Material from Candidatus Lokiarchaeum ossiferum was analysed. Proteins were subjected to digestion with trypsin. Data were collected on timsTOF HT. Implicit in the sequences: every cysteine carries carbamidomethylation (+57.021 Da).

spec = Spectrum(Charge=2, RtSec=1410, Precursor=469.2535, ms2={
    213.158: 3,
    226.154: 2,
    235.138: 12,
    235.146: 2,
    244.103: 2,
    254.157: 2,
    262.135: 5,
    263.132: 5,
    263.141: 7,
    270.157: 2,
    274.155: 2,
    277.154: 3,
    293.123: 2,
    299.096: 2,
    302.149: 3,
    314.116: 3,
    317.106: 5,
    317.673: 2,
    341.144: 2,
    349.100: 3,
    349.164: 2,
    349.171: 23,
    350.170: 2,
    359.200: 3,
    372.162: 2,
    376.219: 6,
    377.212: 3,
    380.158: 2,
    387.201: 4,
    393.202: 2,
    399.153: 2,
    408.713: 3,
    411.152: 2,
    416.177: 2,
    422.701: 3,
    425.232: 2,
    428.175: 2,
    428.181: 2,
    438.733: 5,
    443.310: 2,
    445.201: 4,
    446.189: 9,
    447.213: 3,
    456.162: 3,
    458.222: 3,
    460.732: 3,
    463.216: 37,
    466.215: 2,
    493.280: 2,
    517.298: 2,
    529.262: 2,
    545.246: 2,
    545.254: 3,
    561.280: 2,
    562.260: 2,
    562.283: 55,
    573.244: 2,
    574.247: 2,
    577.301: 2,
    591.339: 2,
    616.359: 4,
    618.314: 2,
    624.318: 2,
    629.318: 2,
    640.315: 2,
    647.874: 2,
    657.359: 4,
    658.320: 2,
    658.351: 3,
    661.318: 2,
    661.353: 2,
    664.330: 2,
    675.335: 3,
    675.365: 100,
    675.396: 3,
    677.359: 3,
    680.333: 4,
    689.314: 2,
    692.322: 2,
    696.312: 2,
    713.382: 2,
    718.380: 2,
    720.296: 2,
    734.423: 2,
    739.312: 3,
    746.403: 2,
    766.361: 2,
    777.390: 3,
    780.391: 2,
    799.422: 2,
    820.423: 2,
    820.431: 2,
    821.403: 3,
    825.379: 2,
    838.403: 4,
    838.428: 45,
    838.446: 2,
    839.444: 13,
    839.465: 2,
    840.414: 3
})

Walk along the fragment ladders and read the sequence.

The precursor ion at m/z 469.2535 carries charge 2+, so its neutral mass is 936.492 Da.

We read the y series from the C-terminus, starting from water plus a proton (19.018):
y2 262.135: +243.117 = a gap that fits D + K, or G + W, or R + S (order open)
y3 349.171: +87.036 = S
y4 463.216: +114.045 = N
y5 562.283: +99.067 = V
y6 675.365: +113.082 = L/I
y7 838.428: +163.063 = Y
Beyond the last y ion, up to the whole peptide (MH+): 99.07 = V

Reading the b ions from the N-terminus, with a proton (1.007) as the start:
b2 263.141: +262.134 = a gap that fits V + Y (order open)
b3 376.219: +113.078 = L/I

Reading, N- to C-terminus: VYLVNS[gap 243.117] (unresolved stretches are given as masses). L stands for leucine or isoleucine, which have the same mass.

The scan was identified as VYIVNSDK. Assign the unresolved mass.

- DK: calculated 243.122, observed 243.117
Whole peptide: calculated 936.492 Da, measured 936.492.

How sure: 99%
Ion assignments: 213.158 is int. IV, 235.146 is a2+, 262.135 is y2+, 263.141 is b2+, 277.154 is int. YI, 299.096 is int. NSD-H2O, 317.106 is int. NSD, 349.171 is y3+, 376.219 is b3+, 416.177 is int. VNSD, 445.201 is y4-H2O+, 446.189 is y4-NH3+, 460.732 is p-NH3++, 463.216 is y4+, 545.254 is y5-NH3+, 562.283 is y5+, 657.359 is y6-H2O+, 658.351 is b6-H2O+, 675.365 is y6+, 820.423 is y7-H2O+, 821.403 is y7-NH3+, 838.428 is y7+